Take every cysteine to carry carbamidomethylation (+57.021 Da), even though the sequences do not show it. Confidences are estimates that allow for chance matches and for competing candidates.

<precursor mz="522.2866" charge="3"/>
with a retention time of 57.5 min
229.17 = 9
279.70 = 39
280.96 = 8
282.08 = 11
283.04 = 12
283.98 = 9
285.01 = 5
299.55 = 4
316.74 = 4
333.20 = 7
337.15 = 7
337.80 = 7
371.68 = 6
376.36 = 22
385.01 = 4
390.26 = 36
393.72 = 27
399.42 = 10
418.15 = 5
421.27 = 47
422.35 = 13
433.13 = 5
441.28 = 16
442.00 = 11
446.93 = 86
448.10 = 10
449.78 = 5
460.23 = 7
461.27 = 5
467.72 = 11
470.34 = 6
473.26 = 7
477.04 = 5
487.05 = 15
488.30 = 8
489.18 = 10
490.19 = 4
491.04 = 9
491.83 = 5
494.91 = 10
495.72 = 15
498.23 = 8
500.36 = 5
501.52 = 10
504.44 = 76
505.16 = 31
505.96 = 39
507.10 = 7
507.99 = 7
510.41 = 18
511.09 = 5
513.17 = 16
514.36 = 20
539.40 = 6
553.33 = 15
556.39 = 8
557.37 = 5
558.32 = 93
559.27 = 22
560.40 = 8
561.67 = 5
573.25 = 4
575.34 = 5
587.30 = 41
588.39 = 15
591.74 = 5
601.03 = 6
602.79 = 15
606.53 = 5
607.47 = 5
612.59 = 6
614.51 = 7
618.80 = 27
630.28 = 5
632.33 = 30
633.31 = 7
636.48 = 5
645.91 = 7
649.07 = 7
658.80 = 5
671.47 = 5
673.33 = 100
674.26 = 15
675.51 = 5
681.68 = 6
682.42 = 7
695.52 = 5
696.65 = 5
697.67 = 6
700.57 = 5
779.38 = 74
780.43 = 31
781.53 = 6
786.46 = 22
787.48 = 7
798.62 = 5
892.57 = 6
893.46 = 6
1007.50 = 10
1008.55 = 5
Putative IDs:
#1 HLGIPGGFLDPQGTR [near certain]
Theoretical neutral mass: 1563.8158 Da; Intensity explained: 53%; Bond coverage: 7 of 14; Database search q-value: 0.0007
Labelled peaks:
y5^2 279.70
b7^2 316.74
y3 333.20
b8^2 390.26
y7^2 393.72
b4 421.27
b4 13C 422.35
b9^2 446.93
y8^2 467.72
y9^2 495.72
b10^2 504.44
y5 558.32
y5 13C 559.27
b6 575.34
b7 632.33
b7 13C 633.31
y6 673.33
y6 13C 674.26
b8 779.38
b8 13C 780.43
y7 786.46
y7 13C 787.48
b9 892.57
b10 1007.50
b10 13C 1008.55

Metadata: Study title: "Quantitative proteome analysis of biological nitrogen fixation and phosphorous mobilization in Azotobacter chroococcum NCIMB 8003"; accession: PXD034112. Experimental condition: organism: Azotobacter chroococcum; strain: NCIMB 8003; material: cells. The protease here was trypsin. Acquisition: CID on Orbitrap Fusion. Fragment masses are of low resolution, good to about 0.5 m/z.